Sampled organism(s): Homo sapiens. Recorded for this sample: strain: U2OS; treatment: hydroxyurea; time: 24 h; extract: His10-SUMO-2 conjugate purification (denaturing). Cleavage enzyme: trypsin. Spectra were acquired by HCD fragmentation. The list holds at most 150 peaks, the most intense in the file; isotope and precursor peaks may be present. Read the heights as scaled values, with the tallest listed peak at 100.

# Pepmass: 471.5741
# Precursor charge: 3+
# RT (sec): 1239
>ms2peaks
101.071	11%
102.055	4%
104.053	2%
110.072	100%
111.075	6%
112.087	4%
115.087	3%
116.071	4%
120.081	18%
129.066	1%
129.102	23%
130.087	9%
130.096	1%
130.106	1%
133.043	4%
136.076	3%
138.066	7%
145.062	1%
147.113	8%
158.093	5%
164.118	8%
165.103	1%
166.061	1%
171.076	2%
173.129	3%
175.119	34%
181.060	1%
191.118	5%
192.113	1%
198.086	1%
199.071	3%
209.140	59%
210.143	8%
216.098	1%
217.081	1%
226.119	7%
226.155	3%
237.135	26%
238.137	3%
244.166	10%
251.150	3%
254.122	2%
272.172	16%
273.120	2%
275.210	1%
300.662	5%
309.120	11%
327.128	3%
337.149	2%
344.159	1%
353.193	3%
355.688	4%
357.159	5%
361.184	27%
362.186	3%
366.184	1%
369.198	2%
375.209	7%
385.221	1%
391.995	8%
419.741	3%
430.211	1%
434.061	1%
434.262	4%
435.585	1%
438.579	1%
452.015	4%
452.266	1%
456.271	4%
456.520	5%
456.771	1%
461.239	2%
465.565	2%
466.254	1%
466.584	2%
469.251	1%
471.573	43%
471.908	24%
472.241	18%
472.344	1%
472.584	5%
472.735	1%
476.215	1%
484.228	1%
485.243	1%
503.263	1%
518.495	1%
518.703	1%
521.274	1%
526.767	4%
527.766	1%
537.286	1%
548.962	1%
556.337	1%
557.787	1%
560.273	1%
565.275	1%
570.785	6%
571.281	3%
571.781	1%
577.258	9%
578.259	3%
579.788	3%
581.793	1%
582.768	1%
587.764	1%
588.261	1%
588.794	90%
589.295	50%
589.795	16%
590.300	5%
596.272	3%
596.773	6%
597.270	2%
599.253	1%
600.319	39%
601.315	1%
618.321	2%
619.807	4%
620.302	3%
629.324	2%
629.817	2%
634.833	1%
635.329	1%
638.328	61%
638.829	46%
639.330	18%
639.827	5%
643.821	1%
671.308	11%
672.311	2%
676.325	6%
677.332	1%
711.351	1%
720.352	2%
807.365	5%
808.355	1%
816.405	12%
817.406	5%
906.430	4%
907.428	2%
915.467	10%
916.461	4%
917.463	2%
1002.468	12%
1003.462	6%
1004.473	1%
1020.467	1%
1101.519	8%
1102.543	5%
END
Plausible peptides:
1) HVGGRVMVTDADR [confident, 99%]
Precursor error: +1.0 ppm; From protein: General transcription factor II-I (GTF2I, P78347); Location: 194-206; Measured neutral mass: 1411.700 Da; Order not fixed by the main ion series: G3-R5, A11-D12
Ion assignments: 104.053 M immonium | 110.072 H immonium | 111.075 H immonium 13C | 112.087 R-NH3 immonium | 158.093 y1-NH3 | 175.119 y1 | 199.071 internal TD-H2O | 209.140 a2 | 210.143 a2 13C | 217.081 internal TD | 237.135 b2 | 238.137 b2 13C | 273.120 y2-NH3 | 344.159 y3-NH3 | 361.184 y3 | 362.186 y3 13C | 369.198 b7++ | 469.251 b9++ | 471.573 precursor+++ | 471.908 precursor+++ 13C | 472.241 precursor+++ 13C2 | 476.215 y4 | 526.767 b10++ | 577.258 y5 | 578.259 y5 13C | 579.788 y11-H2O++ | 588.794 y11++ | 589.295 y11++ 13C | 589.795 y11++ 13C2 | 590.300 y11++ 13C3 | 619.807 b12++ | 629.324 y12-H2O++ | 629.817 y12-NH3++ | 638.328 y12++ | 638.829 y12++ 13C | 639.330 y12++ 13C2 | 639.827 y12++ 13C3 | 676.325 y6 | 677.332 y6 13C | 807.365 y7 | 906.430 y8 | 907.428 y8 13C